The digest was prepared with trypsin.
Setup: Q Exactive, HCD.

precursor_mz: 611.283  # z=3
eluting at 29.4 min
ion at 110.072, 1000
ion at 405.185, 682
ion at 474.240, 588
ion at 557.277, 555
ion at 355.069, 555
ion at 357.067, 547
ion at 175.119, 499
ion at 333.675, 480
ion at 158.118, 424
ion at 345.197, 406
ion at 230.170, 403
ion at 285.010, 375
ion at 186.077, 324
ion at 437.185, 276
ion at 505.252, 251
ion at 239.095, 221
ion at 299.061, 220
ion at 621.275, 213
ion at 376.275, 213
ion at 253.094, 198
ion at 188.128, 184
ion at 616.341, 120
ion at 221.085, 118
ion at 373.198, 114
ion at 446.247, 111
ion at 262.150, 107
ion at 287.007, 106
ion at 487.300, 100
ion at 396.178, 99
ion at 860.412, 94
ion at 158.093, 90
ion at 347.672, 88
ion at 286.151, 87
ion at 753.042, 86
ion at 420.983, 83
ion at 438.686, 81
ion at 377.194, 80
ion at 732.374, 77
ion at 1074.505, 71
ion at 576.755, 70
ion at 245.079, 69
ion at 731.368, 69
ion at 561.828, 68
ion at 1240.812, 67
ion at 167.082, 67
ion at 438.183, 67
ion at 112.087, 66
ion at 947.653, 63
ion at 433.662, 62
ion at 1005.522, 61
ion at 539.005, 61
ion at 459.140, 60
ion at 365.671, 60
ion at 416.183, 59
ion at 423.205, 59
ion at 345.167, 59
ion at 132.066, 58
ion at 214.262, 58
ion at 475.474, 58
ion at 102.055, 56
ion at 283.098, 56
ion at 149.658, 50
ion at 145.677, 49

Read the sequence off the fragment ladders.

The precursor is at m/z 611.283, its charge is 3+, and its neutral mass is 1830.827 Da.

Beginning at water plus a proton (19.018), read the y ions from the C-terminus:
y1 175.119: +156.101 = R
y? 487.300: +312.181 = an unassigned stretch
y? 616.341: +129.041 = E
y? 731.368: +115.027 = D
y? 860.412: +129.044 = E
y? 1074.505: +214.093 = possibly D + V
The gap from the last y ion to the whole peptide (MH+) is 757.33, which corresponds to an unassigned stretch

b series, N-terminal end first, starting from the mass of a proton (1.007):
b1 345.197: +344.190 = D with the terminal +229.16
b2 474.240: +129.043 = E
b3 621.275: +147.035 = M(+15.99)

Across the two ladders, b 621.275 to the complement of y 1074.505: 137.06 = H

The steps fix [TMT6plex]-DEM[Oxidation]H<gap 214.093>EDE<gap 312.181>R, where a mass stands for residues that they leave open.

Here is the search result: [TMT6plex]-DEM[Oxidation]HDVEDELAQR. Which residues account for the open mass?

DV accounts for the 214.093 gap (calc. 214.095).
LAQ accounts for the 312.181 gap (calc. 312.180).
The peptide's calculated mass is 1830.826 Da.

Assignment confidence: almost certain
Peak assignments: 102.055: E immonium, 110.072: H immonium, 112.087: R-NH3 immonium, 158.093: y1-NH3, 175.119: y1, 230.170: whole tag, 286.151: y2-NH3, 345.197: b1, 437.185: b5++, 446.247: a2, 474.240: b2, 487.300: y4, 557.277: b3-CH4SO, 616.341: y5, 621.275: b3, 731.368: y6, 860.412: y7, 1074.505: y9